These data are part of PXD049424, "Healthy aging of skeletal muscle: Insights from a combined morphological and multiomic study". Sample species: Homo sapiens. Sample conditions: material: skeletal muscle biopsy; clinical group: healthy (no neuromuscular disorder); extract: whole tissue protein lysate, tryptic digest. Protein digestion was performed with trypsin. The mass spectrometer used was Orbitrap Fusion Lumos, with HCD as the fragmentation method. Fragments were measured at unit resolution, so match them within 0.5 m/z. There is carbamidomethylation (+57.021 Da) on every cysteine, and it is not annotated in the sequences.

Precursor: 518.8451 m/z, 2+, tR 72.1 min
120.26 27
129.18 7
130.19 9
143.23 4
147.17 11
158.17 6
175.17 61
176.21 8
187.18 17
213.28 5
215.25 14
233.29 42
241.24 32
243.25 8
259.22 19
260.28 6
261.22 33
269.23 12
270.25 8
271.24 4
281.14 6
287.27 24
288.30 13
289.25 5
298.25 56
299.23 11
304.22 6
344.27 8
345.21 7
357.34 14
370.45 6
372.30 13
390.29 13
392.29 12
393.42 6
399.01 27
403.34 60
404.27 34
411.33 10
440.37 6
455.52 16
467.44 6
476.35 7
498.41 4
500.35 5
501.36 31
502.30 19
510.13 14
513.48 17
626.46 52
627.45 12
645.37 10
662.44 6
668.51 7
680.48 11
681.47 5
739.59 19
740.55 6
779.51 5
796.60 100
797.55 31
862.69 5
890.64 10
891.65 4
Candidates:
  [Formyl]-VIGLLRPLK, probability 85%
Molecular formula: C49H89N13O11; Error: -4.6 ppm; Intensity explained: 47%; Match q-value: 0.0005; Taxon: Homo sapiens; Residues the ladder does not order: none
Fragment assignments: 129.18: y1-H2O | 130.19: y1-NH3 | 147.17: y1 | 213.28: a2 | 241.24: b2 | 243.25: y2-NH3 | 260.28: y2 | 298.25: b3 | 357.34: y3 | 370.45: y6++ | 399.01: y7++ | 411.33: b4 | 455.52: y8++ | 510.13: p-H2O++ | 513.48: y4 | 626.46: y5 | 627.45: y5 isotope | 662.44: b6-H2O | 680.48: b6 | 681.47: b6 isotope | 739.59: y6 | 740.55: y6 isotope | 779.51: y7-NH3 | 796.60: y7 | 797.55: y7 isotope | 862.69: a8 | 890.64: b8